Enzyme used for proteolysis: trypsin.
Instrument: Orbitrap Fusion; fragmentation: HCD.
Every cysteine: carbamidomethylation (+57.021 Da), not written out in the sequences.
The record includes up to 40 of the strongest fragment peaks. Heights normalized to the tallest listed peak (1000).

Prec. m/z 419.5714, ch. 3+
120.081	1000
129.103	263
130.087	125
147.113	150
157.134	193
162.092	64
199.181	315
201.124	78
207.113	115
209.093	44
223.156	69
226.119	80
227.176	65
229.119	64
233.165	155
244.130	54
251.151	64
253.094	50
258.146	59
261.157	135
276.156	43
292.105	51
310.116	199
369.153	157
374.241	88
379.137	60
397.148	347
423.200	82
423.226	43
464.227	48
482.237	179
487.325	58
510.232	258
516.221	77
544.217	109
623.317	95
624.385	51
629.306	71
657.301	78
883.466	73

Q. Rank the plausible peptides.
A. ILFSGDHILNK (confidence 99%)

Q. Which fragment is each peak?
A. y1 at 147.113, y2 at 261.157, y4 at 487.325, y5 at 624.385, b2 at 227.176, b3 at 374.241, b8 at 883.466, y1-H2O at 129.103, y1-NH3 at 130.087, y2-NH3 at 244.130, a2 at 199.181, internal-GDH at 310.116, internal-SGDH at 397.148, internal-GDHI at 423.200, immonium F at 120.081

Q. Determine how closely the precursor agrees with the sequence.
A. Theoretical m/z 419.5714; mass error -0.1 ppm.